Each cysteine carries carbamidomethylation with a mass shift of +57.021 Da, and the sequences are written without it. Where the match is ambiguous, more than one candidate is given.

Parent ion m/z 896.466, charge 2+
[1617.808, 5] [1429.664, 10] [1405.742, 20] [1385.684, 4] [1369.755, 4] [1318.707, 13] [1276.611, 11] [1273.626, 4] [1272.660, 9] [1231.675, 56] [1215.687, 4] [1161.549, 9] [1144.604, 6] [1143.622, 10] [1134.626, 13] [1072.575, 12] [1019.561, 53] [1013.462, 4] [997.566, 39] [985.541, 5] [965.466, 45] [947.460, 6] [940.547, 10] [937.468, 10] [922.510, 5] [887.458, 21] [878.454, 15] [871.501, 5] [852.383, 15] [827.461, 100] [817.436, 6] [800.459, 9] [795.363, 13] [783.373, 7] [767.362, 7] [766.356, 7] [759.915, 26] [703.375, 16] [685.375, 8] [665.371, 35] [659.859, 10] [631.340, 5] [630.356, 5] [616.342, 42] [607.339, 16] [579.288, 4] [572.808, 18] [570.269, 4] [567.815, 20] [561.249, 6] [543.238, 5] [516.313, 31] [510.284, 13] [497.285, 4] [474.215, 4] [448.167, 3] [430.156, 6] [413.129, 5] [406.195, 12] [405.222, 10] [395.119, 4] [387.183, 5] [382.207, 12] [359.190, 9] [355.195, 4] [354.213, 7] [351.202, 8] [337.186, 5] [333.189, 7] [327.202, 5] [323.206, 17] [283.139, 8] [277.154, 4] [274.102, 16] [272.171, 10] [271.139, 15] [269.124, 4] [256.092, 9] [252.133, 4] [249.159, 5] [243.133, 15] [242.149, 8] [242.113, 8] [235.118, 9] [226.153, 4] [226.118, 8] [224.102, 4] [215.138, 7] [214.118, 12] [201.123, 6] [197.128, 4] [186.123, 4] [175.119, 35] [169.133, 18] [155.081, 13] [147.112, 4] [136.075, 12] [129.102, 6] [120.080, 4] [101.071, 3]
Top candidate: GTDISSPHGIPVDLLDR (99%)
Modified residues: none; Molecular formula: C77H126N22O27; Theoretical neutral mass: 1790.9163 Da; Bonds covered: 12 of 16; Protein's organism: Marchantia polymorpha; Neutral mass: 1790.917 Da; Order taken from the database: G1-T2, P11-V12, L14-D16
Peak annotations: 169.133: internal PV-CO, 175.119: y1, 197.128: internal PV, 201.123: internal IS, 235.118: internal PH, 256.092: b3-H2O, 274.102: b3, 359.190: a4, 387.183: b4, 405.222: internal PHGI, 474.215: b5, 516.313: y4, 543.238: b6-H2O, 561.249: b6, 567.815: y10 2+, 607.339: y11-H2O 2+, 616.342: y11 2+, 631.340: y5, 659.859: y12 2+, 703.375: y13 2+, 759.915: y14 2+, 767.362: a8, 795.363: b8, 817.436: y15 2+, 827.461: y7, 852.383: b9, 887.458: precursor-H2O 2+, 937.468: a10, 940.547: y8, 947.460: b10-H2O, 965.466: b10, 997.566: y9, 1134.626: y10, 1231.675: y11, 1276.611: b13, 1318.707: y12, 1405.742: y13, 1617.808: b16

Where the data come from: Sample species: Marchantia polymorpha. The protein sample was treated with trypsin for digestion. Fragmentation was carried out by HCD, with Q Exactive Plus as the instrument.